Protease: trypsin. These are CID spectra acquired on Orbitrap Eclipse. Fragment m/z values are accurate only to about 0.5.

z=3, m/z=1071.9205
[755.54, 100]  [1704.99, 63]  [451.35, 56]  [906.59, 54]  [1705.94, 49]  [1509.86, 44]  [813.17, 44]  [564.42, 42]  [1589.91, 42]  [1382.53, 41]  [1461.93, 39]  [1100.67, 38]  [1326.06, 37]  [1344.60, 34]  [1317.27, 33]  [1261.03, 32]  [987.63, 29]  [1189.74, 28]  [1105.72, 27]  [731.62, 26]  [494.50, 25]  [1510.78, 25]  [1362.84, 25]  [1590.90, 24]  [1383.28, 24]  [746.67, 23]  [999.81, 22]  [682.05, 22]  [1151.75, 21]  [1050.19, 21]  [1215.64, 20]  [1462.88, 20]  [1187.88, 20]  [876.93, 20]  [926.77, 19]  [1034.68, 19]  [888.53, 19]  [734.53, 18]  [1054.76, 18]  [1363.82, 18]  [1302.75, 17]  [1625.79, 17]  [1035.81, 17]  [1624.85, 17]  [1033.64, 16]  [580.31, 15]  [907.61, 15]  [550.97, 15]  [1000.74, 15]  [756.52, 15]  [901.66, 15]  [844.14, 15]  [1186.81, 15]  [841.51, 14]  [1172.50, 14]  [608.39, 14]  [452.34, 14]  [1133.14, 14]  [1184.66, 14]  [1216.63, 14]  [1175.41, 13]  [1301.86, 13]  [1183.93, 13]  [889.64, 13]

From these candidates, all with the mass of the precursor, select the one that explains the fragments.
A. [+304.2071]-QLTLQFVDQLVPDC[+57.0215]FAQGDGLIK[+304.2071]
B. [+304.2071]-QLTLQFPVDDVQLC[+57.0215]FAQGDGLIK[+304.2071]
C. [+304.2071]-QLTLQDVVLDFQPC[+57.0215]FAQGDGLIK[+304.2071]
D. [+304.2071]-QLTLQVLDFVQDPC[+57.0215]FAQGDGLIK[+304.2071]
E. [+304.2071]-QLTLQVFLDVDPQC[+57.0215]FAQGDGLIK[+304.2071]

D, [+304.2071]-QLTLQVLDFVQDPC[+57.0215]FAQGDGLIK[+304.2071]. Number of matched b and y ions: 11 for A, 11 for B, 10 for C, 21 for D and 12 for E.

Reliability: firm, 99%
Fragment assignments: y1 at 451.35, y1 iso1 at 452.34, b6(2+) at 494.50, y2 at 564.42, b9(2+) at 682.05, b10(2+) at 731.62, y4 at 734.53, y11(2+) at 755.54, y12(2+) at 813.17, b12-18(2+) at 844.14, y13(2+) at 876.93, b5 at 888.53, b5 iso1 at 889.64, b13(2+) at 901.66, y6 at 906.59, y6 iso1 at 907.61, y14(2+) at 926.77, b6 at 987.63, y7 at 1034.68, b7 at 1100.67, y8 at 1105.72, b8 at 1215.64, b8 iso1 at 1216.63, b21(2+) at 1326.06, b9 at 1362.84, b9 iso1 at 1363.82, b22(2+) at 1382.53, b10 at 1461.93, b10 iso1 at 1462.88, y11 at 1509.86, y11 iso1 at 1510.78, b11 at 1589.91, b11 iso1 at 1590.90, y12 at 1624.85, y12 iso1 at 1625.79, b12 at 1704.99, b12 iso1 at 1705.94